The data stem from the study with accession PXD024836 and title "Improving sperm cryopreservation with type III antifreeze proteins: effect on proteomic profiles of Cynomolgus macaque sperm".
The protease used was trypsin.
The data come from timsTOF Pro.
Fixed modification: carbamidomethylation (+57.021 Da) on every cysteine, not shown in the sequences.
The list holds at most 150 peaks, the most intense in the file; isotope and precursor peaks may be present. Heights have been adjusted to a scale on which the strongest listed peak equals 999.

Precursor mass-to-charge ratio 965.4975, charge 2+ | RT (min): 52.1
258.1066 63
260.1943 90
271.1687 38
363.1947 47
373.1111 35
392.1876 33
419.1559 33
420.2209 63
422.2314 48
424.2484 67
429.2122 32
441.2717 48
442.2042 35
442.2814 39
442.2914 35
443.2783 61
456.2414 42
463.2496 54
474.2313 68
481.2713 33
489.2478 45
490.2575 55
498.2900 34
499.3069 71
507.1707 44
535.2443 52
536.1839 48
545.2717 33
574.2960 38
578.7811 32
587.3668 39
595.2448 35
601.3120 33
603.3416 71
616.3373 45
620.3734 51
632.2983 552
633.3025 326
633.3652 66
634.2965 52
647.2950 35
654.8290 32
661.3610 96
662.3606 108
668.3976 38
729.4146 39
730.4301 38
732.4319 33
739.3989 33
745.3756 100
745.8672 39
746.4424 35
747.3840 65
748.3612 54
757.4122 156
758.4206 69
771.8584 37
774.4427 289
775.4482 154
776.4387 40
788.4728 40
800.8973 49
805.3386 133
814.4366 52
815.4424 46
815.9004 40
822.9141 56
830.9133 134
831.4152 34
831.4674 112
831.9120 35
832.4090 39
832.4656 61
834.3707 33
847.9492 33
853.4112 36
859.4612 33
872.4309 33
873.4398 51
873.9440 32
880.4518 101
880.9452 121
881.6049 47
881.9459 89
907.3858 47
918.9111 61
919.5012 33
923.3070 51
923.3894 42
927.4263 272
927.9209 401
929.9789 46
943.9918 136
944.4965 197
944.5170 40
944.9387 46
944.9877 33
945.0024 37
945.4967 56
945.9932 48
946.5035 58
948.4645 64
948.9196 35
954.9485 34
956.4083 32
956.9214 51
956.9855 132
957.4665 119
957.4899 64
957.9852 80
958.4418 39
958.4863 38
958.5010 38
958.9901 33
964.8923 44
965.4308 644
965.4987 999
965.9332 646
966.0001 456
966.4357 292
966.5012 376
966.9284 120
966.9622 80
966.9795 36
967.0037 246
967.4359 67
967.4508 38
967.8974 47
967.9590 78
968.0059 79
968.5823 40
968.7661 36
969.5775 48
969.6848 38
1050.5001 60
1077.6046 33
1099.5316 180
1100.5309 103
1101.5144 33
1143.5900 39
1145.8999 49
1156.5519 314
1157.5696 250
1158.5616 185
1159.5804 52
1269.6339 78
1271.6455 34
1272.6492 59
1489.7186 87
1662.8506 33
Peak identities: none
Candidates: none found